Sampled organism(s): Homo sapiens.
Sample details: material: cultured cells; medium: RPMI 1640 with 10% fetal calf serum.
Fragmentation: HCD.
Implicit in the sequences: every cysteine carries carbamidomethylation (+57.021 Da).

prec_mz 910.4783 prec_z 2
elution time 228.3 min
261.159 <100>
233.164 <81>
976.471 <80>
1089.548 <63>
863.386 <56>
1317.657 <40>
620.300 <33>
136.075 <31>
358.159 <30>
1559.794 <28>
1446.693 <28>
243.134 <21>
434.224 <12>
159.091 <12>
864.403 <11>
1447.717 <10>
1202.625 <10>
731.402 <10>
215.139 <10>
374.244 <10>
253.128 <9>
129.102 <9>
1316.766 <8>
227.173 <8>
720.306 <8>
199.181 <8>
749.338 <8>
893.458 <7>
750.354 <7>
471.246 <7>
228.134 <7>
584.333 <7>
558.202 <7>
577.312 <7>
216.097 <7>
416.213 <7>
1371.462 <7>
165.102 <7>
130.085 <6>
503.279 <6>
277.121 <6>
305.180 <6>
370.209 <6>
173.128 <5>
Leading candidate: FLLEDLLLNEWEASK
Estimated confidence: 99%
Close rivals: none in contention
Elemental formula: C85H130N18O26 | Precursor error: +0.9 ppm | Matched intensity: 82% | Bond coverage: 11 of 14 | Species: Homo sapiens | Observed mass: 1818.942 Da | Order taken from the database: F1-L2, A13-K15
Marked peaks: 305.180 -> y3, 434.224 -> y4, 620.300 -> y5, 749.338 -> y6, 863.386 -> y7, 976.471 -> y8, 1089.548 -> y9, 1202.625 -> y10, 1317.657 -> y11, 1446.693 -> y12, 1559.794 -> y13, 261.159 -> b2, 374.244 -> b3, 503.279 -> b4, 731.402 -> b6, 129.102 -> y1-H2O, 130.085 -> y1-NH3, 416.213 -> y4-H2O, 233.164 -> a2, 199.181 -> int LL-CO, 215.139 -> int LE-CO, 227.173 -> int LL, 228.134 -> int LN, 243.134 -> int LE, 358.159 -> int LED, 471.246 -> int LLED, 159.091 -> imm. W